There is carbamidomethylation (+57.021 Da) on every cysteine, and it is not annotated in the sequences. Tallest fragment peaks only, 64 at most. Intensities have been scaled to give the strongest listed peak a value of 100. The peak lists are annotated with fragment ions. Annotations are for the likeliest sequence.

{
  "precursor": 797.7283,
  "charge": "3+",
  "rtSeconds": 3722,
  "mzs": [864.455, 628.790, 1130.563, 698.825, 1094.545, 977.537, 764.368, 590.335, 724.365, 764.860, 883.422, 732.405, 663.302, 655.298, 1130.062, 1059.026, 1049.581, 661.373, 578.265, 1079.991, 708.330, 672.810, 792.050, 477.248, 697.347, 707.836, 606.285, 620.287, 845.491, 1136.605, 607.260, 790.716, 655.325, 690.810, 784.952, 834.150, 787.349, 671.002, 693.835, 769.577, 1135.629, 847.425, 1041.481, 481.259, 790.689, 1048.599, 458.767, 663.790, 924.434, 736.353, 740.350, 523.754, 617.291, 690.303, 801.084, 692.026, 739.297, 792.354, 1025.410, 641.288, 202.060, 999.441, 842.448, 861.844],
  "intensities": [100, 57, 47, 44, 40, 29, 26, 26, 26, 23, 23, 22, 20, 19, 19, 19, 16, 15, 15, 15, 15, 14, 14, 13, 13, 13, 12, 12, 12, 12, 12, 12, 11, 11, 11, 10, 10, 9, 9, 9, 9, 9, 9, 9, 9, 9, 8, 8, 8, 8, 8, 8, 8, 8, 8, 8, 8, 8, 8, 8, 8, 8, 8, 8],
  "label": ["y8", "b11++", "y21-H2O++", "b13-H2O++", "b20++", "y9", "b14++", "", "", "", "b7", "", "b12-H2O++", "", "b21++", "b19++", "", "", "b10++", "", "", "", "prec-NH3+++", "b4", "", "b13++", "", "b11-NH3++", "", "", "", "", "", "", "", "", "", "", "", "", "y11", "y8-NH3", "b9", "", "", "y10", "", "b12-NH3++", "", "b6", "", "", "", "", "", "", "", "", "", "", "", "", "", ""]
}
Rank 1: IPEHCVFASNTSALPIHEIAAN
Match probability: 99%
Modifications: only the fixed ones; Calculated monoisotopic mass: 2390.1689 Da; Precursor mass error: -2.4 ppm; Matched intensity: 53%; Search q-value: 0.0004; Order not shown by the fragments: I1-H4, C5-V6, A8-S9, P15-I19

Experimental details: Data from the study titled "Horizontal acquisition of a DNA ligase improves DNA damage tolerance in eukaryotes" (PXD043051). Species of origin: Adineta vaga. Sample conditions: material: whole animal soluble protein extract. Digested with trypsin. The mass spectrometer was timsTOF Pro.